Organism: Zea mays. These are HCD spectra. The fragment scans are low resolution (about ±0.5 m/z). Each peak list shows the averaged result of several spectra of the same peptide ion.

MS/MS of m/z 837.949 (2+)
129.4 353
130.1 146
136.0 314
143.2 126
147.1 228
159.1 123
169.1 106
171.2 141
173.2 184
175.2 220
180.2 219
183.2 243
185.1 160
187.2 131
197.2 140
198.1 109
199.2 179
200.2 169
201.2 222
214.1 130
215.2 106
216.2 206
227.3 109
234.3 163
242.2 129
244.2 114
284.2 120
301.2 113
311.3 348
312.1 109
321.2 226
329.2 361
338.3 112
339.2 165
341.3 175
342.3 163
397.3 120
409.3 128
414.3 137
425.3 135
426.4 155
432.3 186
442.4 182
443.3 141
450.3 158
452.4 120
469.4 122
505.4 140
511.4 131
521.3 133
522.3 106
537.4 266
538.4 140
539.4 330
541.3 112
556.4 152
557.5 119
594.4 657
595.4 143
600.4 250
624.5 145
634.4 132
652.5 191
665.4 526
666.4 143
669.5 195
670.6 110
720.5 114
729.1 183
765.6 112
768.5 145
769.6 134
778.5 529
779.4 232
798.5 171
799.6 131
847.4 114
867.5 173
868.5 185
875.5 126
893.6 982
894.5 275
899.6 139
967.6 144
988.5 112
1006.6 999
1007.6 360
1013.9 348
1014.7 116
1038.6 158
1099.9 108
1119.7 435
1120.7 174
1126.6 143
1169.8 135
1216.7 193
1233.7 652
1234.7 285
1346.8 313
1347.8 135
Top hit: LSQLNLIDLAGSESSK - secure, 99%
Molecular formula: C71H123N19O27
Monoisotopic mass: 1673.8836 Da
Explained intensity: 55%
Bonds covered: 14 of 15
Residues the ladder does not order: L1-S2
Fragment annotation: 147.1 y1; 173.2 a2; 183.2 b2-H2O; 201.2 b2; 234.3 y2; 301.2 a3; 311.3 b3-H2O; 321.2 y3; 329.2 b3; 414.3 a4; 425.3 b4-NH3; 432.3 y4-H2O; 442.4 b4; 450.3 y4; 537.4 y5; 539.4 b5-NH3; 556.4 b5; 594.4 y6; 595.4 y6 isotope; 652.5 b6-NH3; 665.4 y7; 666.4 y7 isotope; 669.5 b6; 670.6 b6 isotope; 765.6 b7-NH3; 778.5 y8; 779.4 y8 isotope; 875.5 y9-H2O; 893.6 y9; 894.5 y9 isotope; 988.5 y10-H2O; 1006.6 y10; 1007.6 y10 isotope; 1119.7 y11; 1216.7 y12-NH3; 1233.7 y12; 1234.7 y12 isotope; 1346.8 y13; 1347.8 y13 isotope